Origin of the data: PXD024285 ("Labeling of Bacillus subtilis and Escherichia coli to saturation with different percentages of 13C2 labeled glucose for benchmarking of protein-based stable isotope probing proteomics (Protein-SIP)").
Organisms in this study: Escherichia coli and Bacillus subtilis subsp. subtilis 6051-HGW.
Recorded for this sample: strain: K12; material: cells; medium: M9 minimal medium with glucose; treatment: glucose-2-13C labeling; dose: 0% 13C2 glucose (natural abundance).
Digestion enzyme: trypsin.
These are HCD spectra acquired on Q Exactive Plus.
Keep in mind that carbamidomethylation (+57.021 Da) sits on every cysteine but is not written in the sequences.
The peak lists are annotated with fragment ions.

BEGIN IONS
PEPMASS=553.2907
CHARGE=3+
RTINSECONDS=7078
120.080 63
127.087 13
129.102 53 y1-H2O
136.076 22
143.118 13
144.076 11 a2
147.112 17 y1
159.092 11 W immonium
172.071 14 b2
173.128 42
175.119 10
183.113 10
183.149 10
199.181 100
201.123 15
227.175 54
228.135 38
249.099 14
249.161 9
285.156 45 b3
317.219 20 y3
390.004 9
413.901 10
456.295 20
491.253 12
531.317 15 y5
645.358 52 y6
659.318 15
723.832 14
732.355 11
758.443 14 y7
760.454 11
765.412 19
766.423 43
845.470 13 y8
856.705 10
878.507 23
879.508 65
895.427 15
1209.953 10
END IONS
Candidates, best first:
  NGLLWDNSLNVDGIK (confident)
Modified residues: none
Monoisotopic mass: 1656.8471 Da
Share of listed intensity explained: 27%
Bond coverage: 8 of 14
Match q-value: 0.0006
Protein's organism: Escherichia coli